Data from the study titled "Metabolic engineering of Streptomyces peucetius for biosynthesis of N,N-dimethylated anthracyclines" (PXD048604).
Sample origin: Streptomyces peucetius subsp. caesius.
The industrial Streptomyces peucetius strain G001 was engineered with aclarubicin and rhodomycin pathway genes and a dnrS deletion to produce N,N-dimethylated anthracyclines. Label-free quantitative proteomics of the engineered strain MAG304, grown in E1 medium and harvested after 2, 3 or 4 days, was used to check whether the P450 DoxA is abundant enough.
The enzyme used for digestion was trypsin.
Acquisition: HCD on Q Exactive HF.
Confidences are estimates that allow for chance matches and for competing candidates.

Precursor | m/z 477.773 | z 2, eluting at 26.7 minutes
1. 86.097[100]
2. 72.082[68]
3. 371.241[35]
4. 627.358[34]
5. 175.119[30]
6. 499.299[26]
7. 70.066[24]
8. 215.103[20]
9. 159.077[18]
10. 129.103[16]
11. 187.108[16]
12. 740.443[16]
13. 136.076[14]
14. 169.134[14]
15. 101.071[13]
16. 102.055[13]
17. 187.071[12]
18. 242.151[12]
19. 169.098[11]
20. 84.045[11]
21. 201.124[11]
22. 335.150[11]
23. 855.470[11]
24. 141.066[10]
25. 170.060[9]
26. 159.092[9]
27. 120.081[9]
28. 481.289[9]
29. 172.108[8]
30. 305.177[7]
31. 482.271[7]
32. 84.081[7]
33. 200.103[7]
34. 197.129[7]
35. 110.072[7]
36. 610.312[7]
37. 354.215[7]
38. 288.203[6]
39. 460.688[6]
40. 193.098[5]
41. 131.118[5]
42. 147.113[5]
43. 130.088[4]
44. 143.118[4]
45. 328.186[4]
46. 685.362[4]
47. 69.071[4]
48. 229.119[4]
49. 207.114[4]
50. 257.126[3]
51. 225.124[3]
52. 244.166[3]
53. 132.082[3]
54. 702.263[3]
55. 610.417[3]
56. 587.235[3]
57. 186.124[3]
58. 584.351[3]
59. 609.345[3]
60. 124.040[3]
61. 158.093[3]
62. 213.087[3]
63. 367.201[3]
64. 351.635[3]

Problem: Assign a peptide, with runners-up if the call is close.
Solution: VDIQQPVR
Conf.: 0.99

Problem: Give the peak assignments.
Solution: 86.097 immonium L/I, 72.082 immonium V, 371.241 y3, 627.358 y5, 175.119 y1, 499.299 y4, 70.066 immonium P, 215.103 b2, 187.108 a2, 740.443 y6, 169.134 int PV-CO, 101.071 immonium Q, 242.151 int IQ, 84.045 immonium Q-NH3, 201.124 int DI-CO, 855.470 y7, 481.289 y4-H2O, 482.271 y4-NH3, 197.129 int PV, 354.215 y3-NH3, 328.186 b3, 229.119 int DI, 257.126 int QQ, 158.093 y1-NH3

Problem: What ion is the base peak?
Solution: For m/z 86.097, the assignment is immonium L/I: the immonium ion of leucine or isoleucine.

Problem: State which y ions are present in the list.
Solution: y1, y3, y4, y5, y6 and y7.

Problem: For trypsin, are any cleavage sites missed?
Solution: The peptide contains none.

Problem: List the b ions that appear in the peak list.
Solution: b2 and b3.